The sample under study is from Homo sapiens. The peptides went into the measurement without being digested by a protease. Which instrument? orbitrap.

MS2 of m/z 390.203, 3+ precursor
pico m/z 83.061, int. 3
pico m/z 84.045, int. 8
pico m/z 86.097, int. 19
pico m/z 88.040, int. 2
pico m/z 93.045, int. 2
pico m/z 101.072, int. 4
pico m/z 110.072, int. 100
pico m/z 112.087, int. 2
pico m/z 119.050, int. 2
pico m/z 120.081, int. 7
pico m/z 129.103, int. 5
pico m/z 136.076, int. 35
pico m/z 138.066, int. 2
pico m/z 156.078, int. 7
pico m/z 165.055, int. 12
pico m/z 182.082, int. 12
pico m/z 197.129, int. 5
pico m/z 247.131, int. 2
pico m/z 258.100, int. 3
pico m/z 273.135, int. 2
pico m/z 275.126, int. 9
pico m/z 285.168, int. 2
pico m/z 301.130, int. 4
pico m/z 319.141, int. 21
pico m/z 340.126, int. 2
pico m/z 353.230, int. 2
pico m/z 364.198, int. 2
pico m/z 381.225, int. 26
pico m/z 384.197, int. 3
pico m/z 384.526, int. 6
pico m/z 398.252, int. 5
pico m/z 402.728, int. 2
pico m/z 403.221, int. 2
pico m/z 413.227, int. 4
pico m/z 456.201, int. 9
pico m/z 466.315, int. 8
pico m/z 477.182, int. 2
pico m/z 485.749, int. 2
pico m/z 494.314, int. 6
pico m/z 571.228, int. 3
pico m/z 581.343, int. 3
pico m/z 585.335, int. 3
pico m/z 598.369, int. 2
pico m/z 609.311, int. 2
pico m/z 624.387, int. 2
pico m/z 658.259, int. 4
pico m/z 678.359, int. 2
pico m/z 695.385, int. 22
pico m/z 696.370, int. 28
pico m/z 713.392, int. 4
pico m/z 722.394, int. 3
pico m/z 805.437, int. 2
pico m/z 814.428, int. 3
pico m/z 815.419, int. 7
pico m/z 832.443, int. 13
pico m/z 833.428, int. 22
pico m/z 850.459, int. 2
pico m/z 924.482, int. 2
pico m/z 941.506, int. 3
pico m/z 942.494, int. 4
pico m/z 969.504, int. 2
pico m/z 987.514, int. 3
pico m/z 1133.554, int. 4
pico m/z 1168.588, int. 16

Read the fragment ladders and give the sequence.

The neutral mass is 1167.587 Da for the 3+ precursor at m/z 390.203.

y series, read from the C-terminus, starting from water plus a proton (19.018):
y1 182.082: +163.064 = Y
y2 319.141: +137.059 = H
y3 456.201: +137.060 = H
y4 571.228: +115.027 = D
y5 658.259: +87.031 = S
From: last y ion; to: whole peptide (MH+); difference: 510.34 = an unread stretch

Starting from a proton (1.007), the b series reads from the N-terminus:
b ion 398.252: +397.245 = an unread stretch
b ion 598.369: +200.117 = a gap that may be L/I + S, or T + V (this step gives no order)
b ion 713.392: +115.023 = D
b ion 850.459: +137.067 = H
b ion 987.514: +137.055 = H
The whole peptide (MH+ - H2O) lies 163.07 above the last b ion, matching Y

Between the cleavages of b 398.252 and y 658.259, by the precursor mass: 113.09 = L/I

What the steps support is {397.245}LSDHHY; they leave the rest open. I and L are not distinguished.

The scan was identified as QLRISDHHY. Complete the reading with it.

The gap of 397.245 is QLR, calculated 397.244.
The peptide's calculated mass is 1167.579 Da.

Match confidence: 99%
Peaks accounted for: Imm-Q-NH3 at 84.05; Imm-L/I at 86.10; Imm-D at 88.04; a1 at 101.07; Imm-H at 110.07; Imm-R-NH3 at 112.09; Imm-Y at 136.08; y1 at 182.08; int HH-CO at 247.13; int HH at 275.13; y2-H2O at 301.13; y2 at 319.14; int SDH at 340.13; b3-NH3 at 381.23; parent-H2O^3 at 384.20; parent-NH3^3 at 384.53; b3 at 398.25; y3 at 456.20; int SDHH at 477.18; b8-NH3^2 at 485.75; b4-NH3 at 494.31; y4 at 571.23; b5-NH3 at 581.34; b5 at 598.37; y5 at 658.26; b6-H2O at 695.39; b6-NH3 at 696.37; b6 at 713.39; b7-H2O at 832.44; b7-NH3 at 833.43; b7 at 850.46; b8-H2O at 969.50; b8 at 987.51; parent at 1168.59